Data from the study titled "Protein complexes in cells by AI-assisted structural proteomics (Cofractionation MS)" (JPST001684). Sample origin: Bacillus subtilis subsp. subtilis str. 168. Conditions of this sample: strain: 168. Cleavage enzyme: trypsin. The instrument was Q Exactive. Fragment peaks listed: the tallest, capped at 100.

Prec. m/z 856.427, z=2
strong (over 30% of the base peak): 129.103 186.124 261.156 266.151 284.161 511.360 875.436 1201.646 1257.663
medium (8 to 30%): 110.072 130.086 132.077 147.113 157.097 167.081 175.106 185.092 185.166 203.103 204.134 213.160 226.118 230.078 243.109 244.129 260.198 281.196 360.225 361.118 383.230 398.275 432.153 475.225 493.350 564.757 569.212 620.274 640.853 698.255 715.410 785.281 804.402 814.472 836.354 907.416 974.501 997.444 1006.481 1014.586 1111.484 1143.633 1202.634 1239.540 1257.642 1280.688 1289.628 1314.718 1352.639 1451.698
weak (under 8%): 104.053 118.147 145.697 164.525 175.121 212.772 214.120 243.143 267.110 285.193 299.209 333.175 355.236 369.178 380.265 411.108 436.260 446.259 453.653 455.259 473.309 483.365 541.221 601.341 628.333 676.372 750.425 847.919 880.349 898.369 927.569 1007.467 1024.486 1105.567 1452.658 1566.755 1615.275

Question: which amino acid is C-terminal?
Lysine, K.

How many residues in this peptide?
15 residues in total.

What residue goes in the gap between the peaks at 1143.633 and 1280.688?
The difference is 137.055, which corresponds to histidine (H), residue mass 137.059.

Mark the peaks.
Imm-M	104.053
Imm-H	110.072
y1-H2O	129.103
y1-NH3	130.086
y1	147.113
b2	230.078
y2-H2O	243.143
y2-NH3	244.129
y2	261.156
y3	360.225
b3	361.118
b4	432.153
int. LVNQ	455.259
y4	473.309
a5	541.221
b5	569.212
b11²⁺	620.274
y11²⁺	640.853
y12²⁺	676.372
b6	698.255
y6	715.410
b7	785.281
y7	814.472
precursor-NH3²⁺	847.919
b8-H2O	880.349
b8	898.369
y8	927.569
b9	997.444
y9	1014.586
b10	1111.484
y10	1143.633
b11	1239.540
y11	1280.688
b12	1352.639
b13	1451.698

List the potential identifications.
NDMAHESLVNQLVNK (very high)

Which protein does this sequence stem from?
Uncharacterized RNA pseudouridine synthase YlyB (ylyB, Q45480), residues 150 to 164.